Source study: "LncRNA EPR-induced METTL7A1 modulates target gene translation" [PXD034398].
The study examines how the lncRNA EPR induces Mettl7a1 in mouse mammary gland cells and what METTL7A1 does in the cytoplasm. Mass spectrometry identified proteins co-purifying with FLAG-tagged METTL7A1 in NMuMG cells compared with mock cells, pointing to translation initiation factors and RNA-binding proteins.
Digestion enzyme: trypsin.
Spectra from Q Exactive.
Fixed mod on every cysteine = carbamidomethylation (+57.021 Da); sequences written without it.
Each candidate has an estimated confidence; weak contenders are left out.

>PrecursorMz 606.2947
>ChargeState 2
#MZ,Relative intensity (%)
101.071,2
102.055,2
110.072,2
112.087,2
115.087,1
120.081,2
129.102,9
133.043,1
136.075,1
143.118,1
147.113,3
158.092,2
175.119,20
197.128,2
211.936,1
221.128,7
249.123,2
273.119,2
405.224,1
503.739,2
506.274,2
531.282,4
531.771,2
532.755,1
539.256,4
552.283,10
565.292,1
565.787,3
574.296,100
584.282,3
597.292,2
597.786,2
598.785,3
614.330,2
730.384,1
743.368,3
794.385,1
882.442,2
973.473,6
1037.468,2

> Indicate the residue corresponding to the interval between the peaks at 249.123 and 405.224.
A gap of 156.101 fits arginine (R), residue mass 156.101.

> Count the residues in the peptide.
Residue count: 9.

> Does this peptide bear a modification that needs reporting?
Yes, the peptide bears oxidation on M5.

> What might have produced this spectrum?
TFREM(+15.99)LQDR
Estimated probability: 0.99

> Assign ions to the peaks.
101.071,Imm-Q
102.055,Imm-E
112.087,Imm-R-17
120.081,Imm-F
158.092,y1-17
175.119,y1
221.128,a2
249.123,b2
273.119,y2-17
405.224,b3
531.282,y4
574.296,parent-64(2+)
597.292,parent-18(2+)
597.786,parent-17(2+)
730.384,b6-64
743.368,y6-64
794.385,b6
973.473,b8-64
1037.468,b8